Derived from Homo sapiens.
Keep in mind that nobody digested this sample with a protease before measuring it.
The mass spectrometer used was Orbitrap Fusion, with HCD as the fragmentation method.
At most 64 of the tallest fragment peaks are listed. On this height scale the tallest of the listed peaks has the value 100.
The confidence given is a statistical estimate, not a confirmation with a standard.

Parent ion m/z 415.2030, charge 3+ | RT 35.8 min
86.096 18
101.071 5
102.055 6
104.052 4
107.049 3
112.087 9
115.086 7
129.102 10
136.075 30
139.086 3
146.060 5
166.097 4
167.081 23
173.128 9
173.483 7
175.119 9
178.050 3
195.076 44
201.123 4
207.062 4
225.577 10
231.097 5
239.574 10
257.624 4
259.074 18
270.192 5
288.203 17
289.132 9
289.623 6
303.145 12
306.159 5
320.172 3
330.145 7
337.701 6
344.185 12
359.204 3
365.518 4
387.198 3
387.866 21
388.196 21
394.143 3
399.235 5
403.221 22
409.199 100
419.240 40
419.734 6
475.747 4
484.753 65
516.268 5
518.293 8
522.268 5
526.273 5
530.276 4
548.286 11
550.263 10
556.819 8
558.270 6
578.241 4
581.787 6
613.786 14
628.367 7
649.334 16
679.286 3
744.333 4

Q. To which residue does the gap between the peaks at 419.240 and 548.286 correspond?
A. Measured gap 129.046 versus residue mass 129.043: a match to glutamate (E).

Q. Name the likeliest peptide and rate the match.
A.
1. QM[Oxidation]YRTEIRM | 0.99

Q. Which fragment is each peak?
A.
| m/z | ion |
|---|---|
| 86.096 | imm L/I |
| 101.071 | a1 |
| 102.055 | imm E |
| 104.052 | imm M |
| 112.087 | imm R-NH3 |
| 136.075 | imm Y |
| 231.097 | int. TE |
| 259.074 | b2-NH3 |
| 270.192 | int. IR |
| 289.132 | y2-NH3 |
| 289.623 | b4-NH3^2 |
| 306.159 | y2 |
| 320.172 | int. YR |
| 387.198 | int. RTE |
| 399.235 | int. EIR |
| 403.221 | y6^2 |
| 409.199 | prec-H2O^3 |
| 419.240 | y3 |
| 475.747 | y7-H2O^2 |
| 484.753 | y7^2 |
| 526.273 | y8-CH4SO^2 |
| 530.276 | y4-H2O |
| 548.286 | y4 |
| 550.263 | int. YRTE |
| 558.270 | y8^2 |
| 578.241 | b4-NH3 |
| 649.334 | y5 |
| 679.286 | b5-NH3 |